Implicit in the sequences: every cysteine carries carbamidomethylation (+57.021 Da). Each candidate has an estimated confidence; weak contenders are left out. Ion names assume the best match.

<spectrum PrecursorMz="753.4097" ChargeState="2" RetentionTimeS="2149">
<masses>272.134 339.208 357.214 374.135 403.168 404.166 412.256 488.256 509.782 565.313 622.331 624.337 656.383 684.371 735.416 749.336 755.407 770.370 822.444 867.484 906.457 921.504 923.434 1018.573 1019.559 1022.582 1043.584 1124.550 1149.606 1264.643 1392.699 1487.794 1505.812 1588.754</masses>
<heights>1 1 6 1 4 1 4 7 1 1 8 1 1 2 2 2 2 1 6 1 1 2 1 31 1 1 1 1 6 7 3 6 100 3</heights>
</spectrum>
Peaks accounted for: 565.313 y4, 622.331 y5, 735.416 y6, 822.444 y7, 921.504 y8, 1018.573 y9, 509.782 y9++, 1149.606 y10, 1264.643 y11, 357.214 b3, 488.256 b4, 684.371 b6, 272.134 y2-NH3, 339.208 b3-H2O, 656.383 a6, 1505.812 prec
Candidate peptides:
- LKDMPVSIGYLNR 0.99
Modifications: none
Elemental formula: C67H112N18O19S
Matched intensity: 84%
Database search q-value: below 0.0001
Protein: Transcription-repair-coupling factor (mfd, A5FKM8)
Stretches of unproven order: L1-K2, Y10-R13

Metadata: The sample derives from Flavobacterium johnsoniae. Protease used: trypsin. Acquisition was done on timsTOF Pro.